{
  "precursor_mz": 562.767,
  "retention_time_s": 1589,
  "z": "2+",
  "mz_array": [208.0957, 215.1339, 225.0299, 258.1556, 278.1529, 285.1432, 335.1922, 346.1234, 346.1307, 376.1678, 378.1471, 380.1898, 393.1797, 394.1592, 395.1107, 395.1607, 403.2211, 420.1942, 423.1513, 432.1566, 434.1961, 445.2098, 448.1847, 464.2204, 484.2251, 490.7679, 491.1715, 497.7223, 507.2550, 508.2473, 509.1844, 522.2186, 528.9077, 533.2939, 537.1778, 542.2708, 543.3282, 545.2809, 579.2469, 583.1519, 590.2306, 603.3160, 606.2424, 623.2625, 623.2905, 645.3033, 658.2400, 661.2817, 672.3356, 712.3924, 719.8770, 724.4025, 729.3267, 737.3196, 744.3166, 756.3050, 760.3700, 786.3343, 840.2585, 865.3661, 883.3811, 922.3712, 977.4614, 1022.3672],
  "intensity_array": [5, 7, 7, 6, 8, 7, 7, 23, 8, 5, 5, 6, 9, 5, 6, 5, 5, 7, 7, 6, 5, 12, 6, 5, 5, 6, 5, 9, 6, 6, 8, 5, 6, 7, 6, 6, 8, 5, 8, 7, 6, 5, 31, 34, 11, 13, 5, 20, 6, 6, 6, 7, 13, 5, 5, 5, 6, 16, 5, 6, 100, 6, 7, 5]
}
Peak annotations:
  278.1529 y2
  393.1797 y3
  522.2186 y4
  623.2625 y5
  786.3343 y6
  883.3811 y7
  603.3160 b5
  606.2424 y5-NH3
  865.3661 y7-H2O
  497.7223 y8-NH3++
  346.1234 TED internal
  394.1592 YTE internal
  509.1844 YTED internal
Candidate: LQPYTEDMK
Probability correct: 0.99
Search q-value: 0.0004 | Protein match: Apolipoprotein A-I-like (LOC116042665, A0A8D0A1Z6) | Precursor neutral mass: 1123.519 Da | Order not fixed by the main ion series: L1-Q2, M8-K9

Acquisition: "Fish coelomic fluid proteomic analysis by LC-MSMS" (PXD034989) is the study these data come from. Proteolytic enzyme: trypsin. Acquired on timsTOF Pro.